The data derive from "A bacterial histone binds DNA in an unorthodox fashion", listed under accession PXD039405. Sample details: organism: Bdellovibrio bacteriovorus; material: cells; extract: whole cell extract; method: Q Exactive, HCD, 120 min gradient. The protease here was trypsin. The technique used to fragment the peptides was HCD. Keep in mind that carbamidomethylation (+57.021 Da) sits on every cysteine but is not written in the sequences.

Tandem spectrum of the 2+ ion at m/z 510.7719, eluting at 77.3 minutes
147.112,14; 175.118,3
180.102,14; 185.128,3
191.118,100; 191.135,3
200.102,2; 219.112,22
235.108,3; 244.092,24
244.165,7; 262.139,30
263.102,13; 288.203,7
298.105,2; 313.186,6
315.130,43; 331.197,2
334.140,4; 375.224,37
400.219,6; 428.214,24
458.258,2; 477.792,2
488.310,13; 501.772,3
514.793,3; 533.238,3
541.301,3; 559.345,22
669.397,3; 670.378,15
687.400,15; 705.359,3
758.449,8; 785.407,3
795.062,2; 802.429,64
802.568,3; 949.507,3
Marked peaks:
147.112	y1 +K
262.139	y2 +D
375.224	y3 +I
488.310	y4 +I
559.345	y5 +A
687.400	y6 +Q
802.429	y7 +D
949.507	y8 +F
219.112	b2 +AF
334.140	b3 +D
533.238	b5 +QA
669.397	y6-H2O
670.378	y6-NH3
785.407	y7-NH3
191.118	a2
501.772	precursor-H2O++
185.128	internal AI
200.102	internal QA
235.108	internal FD-CO
244.092	internal DQ
263.102	internal FD
313.186	internal QAI
315.130	internal DQA
428.214	internal DQAI
Best hit: AFDQAIIDK
Probability correct: 99%
PTMs: none
Theoretical neutral mass: 1019.5288 Da
Mass error: +0.5 ppm
Bond coverage: 8 of 8
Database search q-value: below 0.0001
Source protein: Uncharacterized protein (B9G79_06935, A0A1Z3ND89)
Protein's organism: Bdellovibrio bacteriovorus
Neutral mass: 1019.529 Da
Residues the ladder does not order: none